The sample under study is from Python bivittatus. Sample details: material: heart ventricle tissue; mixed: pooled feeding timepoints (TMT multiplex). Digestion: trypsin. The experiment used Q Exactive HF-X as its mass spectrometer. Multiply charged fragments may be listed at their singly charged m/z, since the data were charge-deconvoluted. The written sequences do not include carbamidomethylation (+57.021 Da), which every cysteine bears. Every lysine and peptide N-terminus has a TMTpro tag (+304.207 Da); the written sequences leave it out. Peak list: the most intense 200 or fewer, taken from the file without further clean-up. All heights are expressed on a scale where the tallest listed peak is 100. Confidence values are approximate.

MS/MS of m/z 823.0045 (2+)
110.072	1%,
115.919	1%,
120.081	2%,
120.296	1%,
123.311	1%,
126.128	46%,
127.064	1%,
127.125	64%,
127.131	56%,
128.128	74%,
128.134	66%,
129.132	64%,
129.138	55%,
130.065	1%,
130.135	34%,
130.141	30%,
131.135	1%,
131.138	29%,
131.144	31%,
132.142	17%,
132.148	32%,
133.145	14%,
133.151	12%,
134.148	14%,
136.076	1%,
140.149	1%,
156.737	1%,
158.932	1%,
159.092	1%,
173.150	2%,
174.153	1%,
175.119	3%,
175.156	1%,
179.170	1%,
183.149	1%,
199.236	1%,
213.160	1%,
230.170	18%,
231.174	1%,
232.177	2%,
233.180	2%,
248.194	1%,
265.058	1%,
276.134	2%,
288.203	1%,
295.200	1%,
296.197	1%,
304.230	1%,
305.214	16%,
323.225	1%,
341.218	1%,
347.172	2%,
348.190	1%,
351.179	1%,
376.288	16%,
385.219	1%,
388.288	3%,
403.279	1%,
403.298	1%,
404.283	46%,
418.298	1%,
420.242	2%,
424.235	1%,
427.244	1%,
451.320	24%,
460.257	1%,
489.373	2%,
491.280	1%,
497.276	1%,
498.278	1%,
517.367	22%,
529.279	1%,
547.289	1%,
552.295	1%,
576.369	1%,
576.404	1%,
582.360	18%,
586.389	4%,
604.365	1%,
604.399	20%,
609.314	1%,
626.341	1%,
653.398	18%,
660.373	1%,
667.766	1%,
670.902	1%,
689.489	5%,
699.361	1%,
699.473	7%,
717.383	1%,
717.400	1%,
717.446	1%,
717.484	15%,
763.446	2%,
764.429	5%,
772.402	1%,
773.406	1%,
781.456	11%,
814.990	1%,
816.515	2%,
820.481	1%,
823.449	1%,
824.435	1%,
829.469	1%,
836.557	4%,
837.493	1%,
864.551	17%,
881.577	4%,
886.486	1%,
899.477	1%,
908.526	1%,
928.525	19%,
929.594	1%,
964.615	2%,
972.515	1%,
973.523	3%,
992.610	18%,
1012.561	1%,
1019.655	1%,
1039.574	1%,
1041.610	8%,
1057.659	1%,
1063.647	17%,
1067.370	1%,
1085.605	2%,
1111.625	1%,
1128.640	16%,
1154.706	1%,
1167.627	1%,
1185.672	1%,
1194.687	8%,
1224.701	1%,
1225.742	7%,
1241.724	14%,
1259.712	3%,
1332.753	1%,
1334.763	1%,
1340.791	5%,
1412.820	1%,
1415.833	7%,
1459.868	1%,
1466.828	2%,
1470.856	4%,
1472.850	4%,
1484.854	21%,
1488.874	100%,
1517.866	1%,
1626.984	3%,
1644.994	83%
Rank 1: VISLFQAMK, probability 99%
Elemental formula: C64[13C]14H131N13[15N]4O18S
Monoisotopic mass: 1643.9930 Da
Share of listed intensity explained: 81%
Cleavages seen: 8 of 8
Protein match: Plectin isoform X1 (LOC103048428, A0A9F3QTW4)
Protein positions: 4031-4039
Measured neutral mass: 1643.994 Da
Residues the ladder does not order: none
Ions assigned: 120.081 (immonium F); 126.128 (reporter); 127.125 (reporter); 127.131 (reporter); 128.128 (reporter); 128.134 (reporter); 129.132 (reporter); 129.138 (reporter); 130.135 (reporter); 130.141 (reporter); 131.135 (reporter); 131.138 (reporter); 131.144 (reporter); 132.142 (reporter); 132.148 (reporter); 133.145 (reporter); 133.151 (reporter); 134.148 (reporter); 276.134 (int(FQ)); 305.214 (intact tag); 347.172 (int(FQA)); 348.190 (int(SLF)); 376.288 (a1+); 404.283 (b1+); 451.320 (y1+); 460.257 (int(LFQA)); 489.373 (a2+); 517.367 (b2+); 576.404 (a3+); 582.360 (y2+); 586.389 (b3-H2O+); 604.399 (b3+); 653.398 (y3+); 689.489 (a4+); 699.473 (b4-H2O+); 717.484 (b4+); 763.446 (y4-H2O+); 764.429 (y4-NH3+); 781.456 (y4+); 836.557 (a5+); 864.551 (b5+); 928.525 (y5+); 964.615 (a6+); 992.610 (b6+); 1041.610 (y6+); 1063.647 (b7+); 1128.640 (y7+); 1194.687 (b8+); 1224.701 (y8-NH3+); 1241.724 (y8+); 1644.994 (prec+)